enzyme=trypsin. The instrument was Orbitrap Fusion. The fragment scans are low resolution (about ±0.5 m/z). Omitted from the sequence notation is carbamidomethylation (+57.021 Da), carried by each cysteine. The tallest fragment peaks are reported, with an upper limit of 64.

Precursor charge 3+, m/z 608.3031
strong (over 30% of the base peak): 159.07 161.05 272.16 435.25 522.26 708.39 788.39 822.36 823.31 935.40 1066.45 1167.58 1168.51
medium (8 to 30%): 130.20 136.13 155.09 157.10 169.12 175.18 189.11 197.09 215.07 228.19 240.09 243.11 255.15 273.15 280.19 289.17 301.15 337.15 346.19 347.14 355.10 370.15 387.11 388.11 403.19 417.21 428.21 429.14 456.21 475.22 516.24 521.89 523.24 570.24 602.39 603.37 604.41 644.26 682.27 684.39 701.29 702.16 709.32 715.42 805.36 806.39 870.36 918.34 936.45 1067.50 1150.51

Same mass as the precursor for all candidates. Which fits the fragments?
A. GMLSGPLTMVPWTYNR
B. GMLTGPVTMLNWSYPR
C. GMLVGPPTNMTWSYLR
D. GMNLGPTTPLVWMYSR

B, i.e. GMLTGPVTMLNWSYPR.

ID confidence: 99%
Peak assignments: imm(Y) = 136.13 | y(1)-18 = 157.10 | imm(W) = 159.07 | a(2) = 161.05 | y(1) = 175.18 | b(2) = 189.11 | y(2)-17 = 255.15 | y(2) = 272.16 | b(8)-18^2 = 370.15 | b(4) = 403.19 | y(3)-18 = 417.21 | y(3) = 435.25 | y(4) = 522.26 | y(4) M+1 = 523.24 | precursor-18^3 = 602.39 | y(11)^2 = 682.27 | y(5) = 708.39 | y(5) M+1 = 709.32 | y(6)-17 = 805.36 | y(6) = 822.36 | y(6) M+1 = 823.31 | b(9)-18 = 870.36 | y(7) = 935.40 | y(7) M+1 = 936.45 | y(8) = 1066.45 | y(8) M+1 = 1067.50 | y(9)-17 = 1150.51 | y(9) = 1167.58 | y(9) M+1 = 1168.51